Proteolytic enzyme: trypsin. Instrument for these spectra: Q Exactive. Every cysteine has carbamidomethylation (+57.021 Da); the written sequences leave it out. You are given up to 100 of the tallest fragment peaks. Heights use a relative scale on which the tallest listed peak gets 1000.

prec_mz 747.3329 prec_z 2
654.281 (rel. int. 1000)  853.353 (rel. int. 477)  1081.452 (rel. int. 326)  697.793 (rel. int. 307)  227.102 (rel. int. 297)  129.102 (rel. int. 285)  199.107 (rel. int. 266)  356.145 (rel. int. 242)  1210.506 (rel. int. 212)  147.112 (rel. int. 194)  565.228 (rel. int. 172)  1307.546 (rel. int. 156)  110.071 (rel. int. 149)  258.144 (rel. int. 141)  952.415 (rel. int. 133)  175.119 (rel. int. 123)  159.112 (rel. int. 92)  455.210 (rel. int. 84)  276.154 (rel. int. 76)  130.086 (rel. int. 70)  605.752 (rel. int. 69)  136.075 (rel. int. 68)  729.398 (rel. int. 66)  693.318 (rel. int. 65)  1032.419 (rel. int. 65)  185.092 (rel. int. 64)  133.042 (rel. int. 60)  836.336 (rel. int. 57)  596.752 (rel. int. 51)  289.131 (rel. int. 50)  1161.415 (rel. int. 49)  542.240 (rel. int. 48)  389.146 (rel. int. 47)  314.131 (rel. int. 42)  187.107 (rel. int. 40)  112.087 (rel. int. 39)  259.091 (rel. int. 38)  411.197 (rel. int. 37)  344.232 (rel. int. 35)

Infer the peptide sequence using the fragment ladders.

A neutral mass of 1492.651 Da follows from the precursor at m/z 747.3329 with charge 2+.

y series, read from the C-terminus, starting from water plus a proton (19.018):
y1 147.112: +128.094 = K
y2 276.154: +129.042 = E
y4 565.228: +289.074 = possibly C(+57.02) + E
y5 693.318: +128.090 = K
y6 853.353: +160.035 = C(+57.02)
y7 952.415: +99.062 = V
y8 1081.452: +129.037 = E
y9 1210.506: +129.054 = E
y10 1307.546: +97.040 = P
Between the last y ion and the whole peptide (MH+): 186.11 = possibly S + V

b ladder (N-terminus first), start = proton (1.007):
b2 187.107: +186.100 = possibly S + V
b? 542.240: +355.133 = a stretch that the mass alone does not identify

From these steps alone: [186.100 Da]PEEVCK[289.074 Da]EK.

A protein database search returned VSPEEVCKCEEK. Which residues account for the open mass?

The gap of 186.100 is VS, calculated 186.100.
The gap of 289.074 is C[+57.0215]E, calculated 289.073.
The peptide's calculated mass is 1492.654 Da.

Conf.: 99%
Peak identities: 654.281 (y10(2+)); 853.353 (y6); 1081.452 (y8); 697.793 (y11(2+)); 227.102 (int. PE); 129.102 (y1-H2O); 199.107 (int. PE-CO); 356.145 (int. PEE); 1210.506 (y9); 147.112 (y1); 565.228 (y4); 1307.546 (y10); 258.144 (y2-H2O); 952.415 (y7); 159.112 (a2); 455.210 (int. PEEV); 276.154 (y2); 130.086 (y1-NH3); 605.752 (y9(2+)); 693.318 (y5); 185.092 (int. SP); 133.042 (imm(C(cam))); 836.336 (y6-NH3); 596.752 (y9-H2O(2+)); 289.131 (int. CK); 542.240 (b5); 389.146 (int. EVC); 314.131 (int. SPE); 187.107 (b2); 259.091 (int. EE)